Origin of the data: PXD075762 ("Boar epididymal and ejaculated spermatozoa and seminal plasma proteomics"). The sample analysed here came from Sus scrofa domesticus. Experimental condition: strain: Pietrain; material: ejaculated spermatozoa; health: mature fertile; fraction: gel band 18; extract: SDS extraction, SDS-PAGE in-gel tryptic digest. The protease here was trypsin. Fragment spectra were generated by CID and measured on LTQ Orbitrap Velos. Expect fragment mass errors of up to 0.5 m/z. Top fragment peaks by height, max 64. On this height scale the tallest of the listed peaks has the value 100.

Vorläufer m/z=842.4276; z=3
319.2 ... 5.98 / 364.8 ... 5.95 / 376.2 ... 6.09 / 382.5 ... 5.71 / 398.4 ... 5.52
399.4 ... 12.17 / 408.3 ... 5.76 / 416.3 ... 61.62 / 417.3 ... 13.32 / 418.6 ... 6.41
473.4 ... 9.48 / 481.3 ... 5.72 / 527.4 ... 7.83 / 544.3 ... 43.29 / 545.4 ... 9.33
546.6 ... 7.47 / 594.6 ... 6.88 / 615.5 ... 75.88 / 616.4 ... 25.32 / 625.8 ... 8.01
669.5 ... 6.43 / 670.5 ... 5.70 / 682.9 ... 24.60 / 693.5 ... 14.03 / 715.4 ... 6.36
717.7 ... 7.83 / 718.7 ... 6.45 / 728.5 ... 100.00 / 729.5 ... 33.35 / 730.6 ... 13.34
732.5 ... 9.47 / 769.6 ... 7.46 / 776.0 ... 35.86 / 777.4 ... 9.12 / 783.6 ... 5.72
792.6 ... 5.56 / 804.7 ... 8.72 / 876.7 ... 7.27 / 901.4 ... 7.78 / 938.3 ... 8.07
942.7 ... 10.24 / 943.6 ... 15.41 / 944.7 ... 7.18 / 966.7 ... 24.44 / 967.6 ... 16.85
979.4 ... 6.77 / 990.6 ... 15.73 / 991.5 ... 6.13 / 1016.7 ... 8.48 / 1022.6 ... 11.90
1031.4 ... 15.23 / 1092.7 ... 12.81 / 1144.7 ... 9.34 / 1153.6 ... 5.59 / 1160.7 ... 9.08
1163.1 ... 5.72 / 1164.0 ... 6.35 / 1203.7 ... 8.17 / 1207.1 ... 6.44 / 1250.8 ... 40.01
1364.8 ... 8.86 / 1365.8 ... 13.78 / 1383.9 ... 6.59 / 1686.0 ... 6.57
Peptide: ISTYEGPKTDC(cam)IW(diox)TILAKPGSR
Certainty: 90%
Mods: carbamidomethylation on C11 and dioxidation on W13; Formula: C111H177N29O36S; Calculated mass: 2524.2632 Da; Error: -0.9 ppm; Matched intensity: 60%; Cleavages seen: 13 of 21; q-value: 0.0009; Observed mass: 2524.261 Da
Identified fragments: 319.2 = y3 | 416.3 = y4 | 544.3 = y5 | 615.5 = y6 | 728.5 = y7 | 364.8 = y7^2 | 942.7 = y9 | 1160.7 = y10 | 717.7 = y12^2 | 938.3 = y16^2 | 625.8 = y16^3 | 966.7 = y17^2 | 1031.4 = y18^2 | 1163.1 = y20^2 | 776.0 = y20^3 | 876.7 = b8 | 1092.7 = b10 | 1365.8 = b12 | 792.6 = b13^2 | 398.4 = y4-H2O | 527.4 = y5-NH3 | 783.6 = b13-H2O^2 | 417.3 = y4 M+1 | 545.4 = y5 M+1 | 616.4 = y6 M+1 | 729.5 = y7 M+1